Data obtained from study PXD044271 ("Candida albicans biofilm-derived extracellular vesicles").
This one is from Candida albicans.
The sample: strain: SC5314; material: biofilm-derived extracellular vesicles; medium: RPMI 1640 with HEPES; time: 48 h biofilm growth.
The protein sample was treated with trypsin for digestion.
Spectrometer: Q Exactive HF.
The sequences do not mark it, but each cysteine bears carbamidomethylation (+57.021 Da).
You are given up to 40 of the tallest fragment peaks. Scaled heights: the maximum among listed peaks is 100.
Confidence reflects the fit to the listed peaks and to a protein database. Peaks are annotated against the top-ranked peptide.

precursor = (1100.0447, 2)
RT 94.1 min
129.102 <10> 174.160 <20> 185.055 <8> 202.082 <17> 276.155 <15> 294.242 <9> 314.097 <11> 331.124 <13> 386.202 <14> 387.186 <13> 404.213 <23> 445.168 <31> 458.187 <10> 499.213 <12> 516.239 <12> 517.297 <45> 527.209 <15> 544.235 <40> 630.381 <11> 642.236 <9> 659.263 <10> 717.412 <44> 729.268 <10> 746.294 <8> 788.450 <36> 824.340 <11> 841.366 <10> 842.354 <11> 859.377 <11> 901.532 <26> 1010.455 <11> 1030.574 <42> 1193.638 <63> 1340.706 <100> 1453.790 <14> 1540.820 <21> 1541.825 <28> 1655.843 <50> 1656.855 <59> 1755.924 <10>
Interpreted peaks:
276.155,y2 +EK
404.213,y3 +Q
517.297,y4 +I
630.381,y5 +I
717.412,y6 +S
788.450,y7 +A
901.532,y8 +L
1030.574,y9 +E
1193.638,y10 +Y
1340.706,y11 +F
1453.790,y12 +I
1540.820,y13 +S
1655.843,y14 +D
202.082,b2 +SN
331.124,b3 +E
445.168,b4 +N
544.235,b5 +V
659.263,b6 +D
746.294,b7 +S
859.377,b8 +I
129.102,y1-H2O
386.202,y3-H2O
387.186,y3-NH3
185.055,b2-NH3
314.097,b3-NH3
527.209,b5-NH3
642.236,b6-NH3
729.268,b7-NH3
841.366,b8-H2O
842.354,b8-NH3
516.239,a5
458.187,internal-ENVD
1541.825,y13 isotope
1656.855,y14 isotope
Call: SNENVDSIFYELASIIQEK
Est. probability: 0.99
Could also be: none in contention
Modifications: none
Calculated mass: 2198.0743 Da
Source protein: Ras-related protein SEC4 (SEC4, P0CY31)
Protein positions: 160-178
Protein's organism: Candida albicans
Observed mass: 2198.075 Da